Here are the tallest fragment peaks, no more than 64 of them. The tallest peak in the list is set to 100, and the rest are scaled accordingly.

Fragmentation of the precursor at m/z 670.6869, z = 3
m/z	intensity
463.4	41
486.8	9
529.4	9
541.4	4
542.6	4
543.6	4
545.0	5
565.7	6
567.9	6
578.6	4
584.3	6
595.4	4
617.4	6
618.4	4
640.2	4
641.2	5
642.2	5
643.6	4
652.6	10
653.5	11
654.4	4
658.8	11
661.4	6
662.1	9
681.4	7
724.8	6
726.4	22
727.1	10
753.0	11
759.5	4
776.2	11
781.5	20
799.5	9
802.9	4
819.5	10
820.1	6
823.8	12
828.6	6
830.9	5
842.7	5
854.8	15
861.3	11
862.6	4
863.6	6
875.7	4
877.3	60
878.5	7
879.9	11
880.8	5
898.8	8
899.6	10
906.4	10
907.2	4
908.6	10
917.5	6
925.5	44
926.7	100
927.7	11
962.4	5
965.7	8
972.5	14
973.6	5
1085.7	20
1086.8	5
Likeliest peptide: SAVDSVVADKLPFYLEEK
Estimated probability: 99%
Mods: none
Theoretical neutral mass: 2009.0357 Da
Precursor error: +1.6 ppm
Explained intensity: 51%
Bonds covered: 9 of 17
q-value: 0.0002
Neutral mass: 2009.039 Da
Order not fixed by the main ion series: S1-A2, V7-K10, Y14-K18
Labelled peaks: {"y7^2": 463.4, "b10^2": 486.8, "b11^2": 543.6, "y5": 681.4, "y12^2": 726.4, "y13^2": 776.2, "y14^2": 819.5, "y6": 828.6, "y15^2": 877.3, "y7-NH3": 908.6, "y7": 925.5, "y16^2": 926.7, "b10": 972.5, "b10 isotope": 973.6, "b11": 1085.7, "b11 isotope": 1086.8}

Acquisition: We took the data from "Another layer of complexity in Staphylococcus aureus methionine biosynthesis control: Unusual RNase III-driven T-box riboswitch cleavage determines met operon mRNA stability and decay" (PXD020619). In terms of species, the sample is from Staphylococcus aureus subsp. aureus str. Newman. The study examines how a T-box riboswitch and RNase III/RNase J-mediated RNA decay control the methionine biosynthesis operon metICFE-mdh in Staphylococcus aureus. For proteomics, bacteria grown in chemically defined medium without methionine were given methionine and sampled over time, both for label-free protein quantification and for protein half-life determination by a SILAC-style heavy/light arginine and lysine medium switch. Glass-bead lysis, TCEP reduction, iodoacetamide alkylation, tryptic in-solution digest, C18 ZipTip desalting; nanoLC (20 cm C18, 180 min acetonitrile gradient) on Orbitrap Elite/Velos Pro, full scan at 60,000 resolution, top-20 CID MS/MS in ion trap. Digestion was done with trypsin. Fragmentation = CID. Expect fragment mass errors of up to 0.5 m/z.